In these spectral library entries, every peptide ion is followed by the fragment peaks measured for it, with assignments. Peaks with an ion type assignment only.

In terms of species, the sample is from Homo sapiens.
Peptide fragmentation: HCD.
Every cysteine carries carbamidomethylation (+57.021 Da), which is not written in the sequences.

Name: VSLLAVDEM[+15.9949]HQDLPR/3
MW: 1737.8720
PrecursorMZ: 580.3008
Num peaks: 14
159.114 9 a2+
187.108 9 b2+
201.123 6 int SL
272.172 15 y2+
282.181 42 b3-H2O+
300.193 17 b3+
385.252 7 y3+
521.248 5 y8++
628.289 42 y10++
631.814 17 y11-CH4SO++
663.811 100 y11++
720.351 60 y12++
776.894 28 y13++
820.407 47 y14++
How sure: 0.99

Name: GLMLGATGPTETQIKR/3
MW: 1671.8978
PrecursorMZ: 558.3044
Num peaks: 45
127.086 6 int GP-CO
129.066 8 int GA
143.118 81 a2+
155.081 6 int GP
171.113 69 b2+
173.092 6 int AT
175.119 40 y1+
199.108 6 int PT
200.139 9 y3-NH3++
212.102 11 int TQ-H2O
217.137 62 int LM-CO
230.113 12 int TQ
238.118 5 int TGP-H2O
242.150 10 int QI
245.131 16 int LM
256.129 6 int TGP
287.135 7 int GATG
302.153 81 b3+
303.213 16 y2+
325.187 6 int TQI-H2O
343.198 5 int TQI
416.298 11 y3+
429.244 6 y7-H2O++
438.249 6 y7++
477.771 6 y8-H2O++
486.777 63 y8++
506.283 11 y9-H2O++
515.288 78 y9++
544.360 11 y4+
552.303 4 p-H2O+++
565.811 68 y10++
592.327 6 y11-H2O++
601.330 20 y11++
620.834 29 y12-H2O++
629.840 100 y12++
645.405 39 y5+
677.379 11 y13-H2O++
686.381 42 y13++
751.905 13 y14++
774.446 25 y6+
875.493 18 y7+
972.546 54 y8+
1029.566 43 y9+
1130.617 16 y10+
1258.677 6 y12+
How sure: 0.99